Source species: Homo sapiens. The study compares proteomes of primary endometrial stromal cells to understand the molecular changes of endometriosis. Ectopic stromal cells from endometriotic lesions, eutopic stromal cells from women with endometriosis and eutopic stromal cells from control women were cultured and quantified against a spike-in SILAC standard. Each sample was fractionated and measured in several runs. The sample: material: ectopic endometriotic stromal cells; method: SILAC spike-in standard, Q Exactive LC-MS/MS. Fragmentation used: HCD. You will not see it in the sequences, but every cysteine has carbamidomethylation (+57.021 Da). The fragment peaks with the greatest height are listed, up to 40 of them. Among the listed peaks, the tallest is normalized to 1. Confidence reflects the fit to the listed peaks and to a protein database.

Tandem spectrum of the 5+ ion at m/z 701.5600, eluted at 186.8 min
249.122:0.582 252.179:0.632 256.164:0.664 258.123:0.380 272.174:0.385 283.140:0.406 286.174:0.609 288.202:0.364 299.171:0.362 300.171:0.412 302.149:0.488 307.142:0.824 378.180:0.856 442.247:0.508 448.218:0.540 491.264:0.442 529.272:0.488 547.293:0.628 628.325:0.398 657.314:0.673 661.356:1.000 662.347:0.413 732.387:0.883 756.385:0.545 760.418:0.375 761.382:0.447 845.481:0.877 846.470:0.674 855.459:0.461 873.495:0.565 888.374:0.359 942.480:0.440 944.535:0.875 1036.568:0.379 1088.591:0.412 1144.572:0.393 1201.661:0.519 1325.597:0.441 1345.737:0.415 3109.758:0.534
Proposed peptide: FTAQVIILNHPGQISAGYAPVLDCHTAHIACK at M+1 - 0.85
From protein: Elongation factor 1-alpha 1 (EEF1A1, P68104)
Organism: Homo sapiens
Peak identities:
* 307.14 = y(2)
* 378.18 = y(3)
* 491.26 = y(4)
* 628.33 = y(5)
* 1325.60 = y(11)
* 761.38 = y(13) 2+
* 249.12 = b(2)
* 448.22 = b(4)
* 547.29 = b(5)
* 302.15 = b(3)-H2O
* 529.27 = b(5)-H2O
* 283.14 = int(PGQ)
* 299.17 = int(AQV)